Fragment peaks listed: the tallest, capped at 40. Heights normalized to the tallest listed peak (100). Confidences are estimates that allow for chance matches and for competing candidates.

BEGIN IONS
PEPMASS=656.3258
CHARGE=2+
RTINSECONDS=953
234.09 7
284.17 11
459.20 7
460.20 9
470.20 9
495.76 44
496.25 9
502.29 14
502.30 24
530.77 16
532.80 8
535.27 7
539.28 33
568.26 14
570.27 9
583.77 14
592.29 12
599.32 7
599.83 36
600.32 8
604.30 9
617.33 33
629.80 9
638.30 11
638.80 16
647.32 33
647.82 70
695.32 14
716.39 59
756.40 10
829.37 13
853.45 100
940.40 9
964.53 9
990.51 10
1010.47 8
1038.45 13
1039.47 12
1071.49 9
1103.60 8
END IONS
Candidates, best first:
1. SFSHHVDEVVR 99%
Chemical formula: C57H86N18O18
Cleavages seen: 8 of 10
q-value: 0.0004
Protein match: EFR3-like protein (EDS130_LOCUS12316, A0A814D967)
Residues: 644-654
Annotated peaks: 502.30 (y4), 617.33 (y5), 716.39 (y6), 853.45 (y7), 990.51 (y8), 495.76 (y8(2+)), 539.28 (y9(2+)), 459.20 (b4), 695.32 (b6), 470.20 (b8(2+)), 1038.45 (b9), 599.32 (y5-H2O), 530.77 (y9-NH3(2+)), 604.30 (y10-NH3(2+)), 1010.47 (a9), 647.32 (p-H2O(2+)), 647.82 (p-NH3(2+))

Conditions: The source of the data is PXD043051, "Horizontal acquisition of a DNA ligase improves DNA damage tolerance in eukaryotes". The origin of the sample is Adineta vaga. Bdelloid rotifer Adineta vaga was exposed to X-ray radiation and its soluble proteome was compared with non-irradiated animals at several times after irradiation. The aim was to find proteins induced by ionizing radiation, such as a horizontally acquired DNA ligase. Sample details: material: whole animal soluble protein extract. Digestion protease: trypsin. Instrument | timsTOF Pro.